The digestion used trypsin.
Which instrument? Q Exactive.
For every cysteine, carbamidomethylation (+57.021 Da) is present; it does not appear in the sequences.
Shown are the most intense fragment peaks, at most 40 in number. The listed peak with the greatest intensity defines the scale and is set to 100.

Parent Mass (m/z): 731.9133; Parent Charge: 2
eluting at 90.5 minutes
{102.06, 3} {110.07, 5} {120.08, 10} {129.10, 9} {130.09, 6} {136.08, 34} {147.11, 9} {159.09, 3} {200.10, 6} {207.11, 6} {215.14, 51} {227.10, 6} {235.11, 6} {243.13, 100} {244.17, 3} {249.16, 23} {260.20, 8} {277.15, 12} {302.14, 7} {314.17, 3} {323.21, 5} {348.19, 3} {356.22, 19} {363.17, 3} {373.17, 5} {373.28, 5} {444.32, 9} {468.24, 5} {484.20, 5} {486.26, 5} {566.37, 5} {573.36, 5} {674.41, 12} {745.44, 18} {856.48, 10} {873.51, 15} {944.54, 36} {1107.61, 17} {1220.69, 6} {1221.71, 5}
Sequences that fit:
  LELYAQATEALLK: very strong, 99%
PTMs: none | Elemental formula: C67H111N15O21 | Calculated monoisotopic mass: 1461.8079 Da | Precursor error: +2.8 ppm | Explained intensity: 89% | Bond coverage: 11 of 12 | Order not fixed by the main ion series: L1-E2
Peaks accounted for: 147.11 -> y1; 260.20 -> y2; 373.28 -> y3; 444.32 -> y4; 573.36 -> y5; 674.41 -> y6; 745.44 -> y7; 873.51 -> y8; 944.54 -> y9; 1107.61 -> y10; 1220.69 -> y11; 243.13 -> b2; 356.22 -> b3; 129.10 -> y1-H2O; 130.09 -> y1-NH3; 856.48 -> y8-NH3; 215.14 -> a2; 200.10 -> internal AQ; 207.11 -> internal YA-CO; 235.11 -> internal YA; 249.16 -> internal LY-CO; 277.15 -> internal LY; 302.14 -> internal ATE; 314.17 -> internal EAL; 348.19 -> internal LYA; 363.17 -> internal YAQ; 373.17 -> internal ATEA; 102.06 -> imm(E); 136.08 -> imm(Y)